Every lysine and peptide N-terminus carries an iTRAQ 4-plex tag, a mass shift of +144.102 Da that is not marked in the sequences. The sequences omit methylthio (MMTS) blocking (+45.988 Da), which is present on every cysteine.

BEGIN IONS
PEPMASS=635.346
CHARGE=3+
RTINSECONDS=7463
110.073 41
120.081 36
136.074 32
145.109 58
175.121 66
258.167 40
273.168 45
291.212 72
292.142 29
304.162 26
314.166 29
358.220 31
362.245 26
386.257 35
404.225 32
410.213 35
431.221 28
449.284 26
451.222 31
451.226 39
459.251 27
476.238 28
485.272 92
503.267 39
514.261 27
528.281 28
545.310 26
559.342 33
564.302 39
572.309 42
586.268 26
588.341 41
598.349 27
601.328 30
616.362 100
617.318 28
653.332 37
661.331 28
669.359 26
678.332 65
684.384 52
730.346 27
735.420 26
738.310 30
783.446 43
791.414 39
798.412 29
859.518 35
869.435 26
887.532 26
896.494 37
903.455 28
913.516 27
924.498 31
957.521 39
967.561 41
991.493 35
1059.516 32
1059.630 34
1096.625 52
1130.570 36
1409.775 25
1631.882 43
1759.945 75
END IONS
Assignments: [(175.12, "y1"), (304.16, "y2"), (1631.88, "y13"), (273.17, "b1"), (678.33, "b4"), (791.41, "b5"), (991.49, "b7"), (684.38, "y5-NH3"), (783.45, "y6-NH3"), (967.56, "y8-NH3"), (1096.63, "y9-NH3"), (136.07, "immonium Y"), (145.11, "whole tag")]
Sequence: QYQNIEALVQRLER (good, 90%)
Mods: only the fixed ones | Chemical formula: C80[13C]3H138N25[15N]O25 | Theoretical neutral mass: 1903.0397 Da | Matched intensity: 25% | Bonds covered: 6 of 13 | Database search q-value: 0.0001 | From protein: DNA gyrase subunit B (gyrB, A0A2W1KF35) | Order not fixed by the main ion series: Y2-N4, E6-A7, L8-L12

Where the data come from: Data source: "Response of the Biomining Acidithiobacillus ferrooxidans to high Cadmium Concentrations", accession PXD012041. The biological material was derived from Acidithiobacillus ferrooxidans ATCC 53993. The sample: strain: ATCC 53993; material: cells; itraq mix: control (114), adapted to 100 mM CdSO4 (115), 60 min shock in 75 mM CdSO4 (116). Protease for the digest: trypsin. What were the spectra measured on? TripleTOF 5600.